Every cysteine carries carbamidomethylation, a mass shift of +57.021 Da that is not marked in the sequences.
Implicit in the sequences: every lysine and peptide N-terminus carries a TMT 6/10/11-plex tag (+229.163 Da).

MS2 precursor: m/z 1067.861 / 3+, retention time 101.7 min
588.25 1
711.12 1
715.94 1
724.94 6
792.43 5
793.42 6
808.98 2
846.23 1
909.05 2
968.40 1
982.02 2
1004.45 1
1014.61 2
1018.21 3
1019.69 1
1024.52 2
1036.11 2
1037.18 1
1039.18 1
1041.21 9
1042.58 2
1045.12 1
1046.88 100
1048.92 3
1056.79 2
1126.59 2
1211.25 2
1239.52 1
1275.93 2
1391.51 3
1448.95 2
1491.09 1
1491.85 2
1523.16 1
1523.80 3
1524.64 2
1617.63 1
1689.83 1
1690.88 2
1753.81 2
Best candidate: QFQGENASKPVGNFLSEEEAM[+15.9949]QMR
Confidence in the match: possible
Alternatives: QFQGENASKPVGNFLSEEEAMQM[+15.9949]R, possible
The peaks do not settle the modification site.
Organism: Paratrimastix pyriformis
Precursor neutral mass: 3200.561 Da
Matched peaks for the first candidate: 724.94 b9²⁺ | 1046.88 y16-H2O²⁺

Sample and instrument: The sample was obtained from Paratrimastix pyriformis. Proteins were proteolysed with trypsin. Instrument = Orbitrap Fusion; fragmentation = CID. MS2 resolution: low (0.5 m/z tolerance).